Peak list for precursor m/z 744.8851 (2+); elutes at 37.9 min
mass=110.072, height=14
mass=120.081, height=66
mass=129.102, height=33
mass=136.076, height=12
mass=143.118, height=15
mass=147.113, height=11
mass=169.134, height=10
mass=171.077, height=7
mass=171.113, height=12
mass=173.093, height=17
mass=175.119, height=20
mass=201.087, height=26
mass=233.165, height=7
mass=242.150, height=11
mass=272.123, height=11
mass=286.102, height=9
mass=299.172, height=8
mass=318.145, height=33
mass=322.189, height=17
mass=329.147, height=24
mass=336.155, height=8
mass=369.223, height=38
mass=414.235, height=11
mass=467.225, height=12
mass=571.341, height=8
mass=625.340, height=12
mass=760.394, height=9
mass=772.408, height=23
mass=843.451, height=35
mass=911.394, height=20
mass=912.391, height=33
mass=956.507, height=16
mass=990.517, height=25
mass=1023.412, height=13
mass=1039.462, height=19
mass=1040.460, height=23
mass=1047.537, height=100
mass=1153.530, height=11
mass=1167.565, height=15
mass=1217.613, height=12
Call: AEAGIGFAFQQPPR
Probability correct: 99%
Other possibilities: nothing close
Modifications: none
From protein: FeS assembly ATPase SufC (ANACAC_00901, B0MBW1)
Location: 78-91
Taxon: Anaerostipes caccae
Peak identities:
* 120.08 = imm. F
* 143.12 = GI-CO internal
* 171.11 = GI internal
* 173.09 = a2
* 175.12 = y1
* 201.09 = b2
* 242.15 = AGI internal
* 272.12 = b3
* 299.17 = AGIG internal
* 329.15 = b4
* 369.22 = y3
* 625.34 = y5
* 772.41 = y6
* 843.45 = y7
* 990.52 = y8
* 1047.54 = y9
Probably co-isolated: STFLQGSWNYER [z=2] - b3 336.16, y3 467.23, y7 911.39, y8 1039.46

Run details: Species listed for the study: Anaerostipes caccae and Pseudoramibacter alactolyticus. The sample: material: cells; time: mid-exponential phase. enzyme=trypsin. The measurements used Q Exactive as the mass spectrometer and HCD for fragmentation.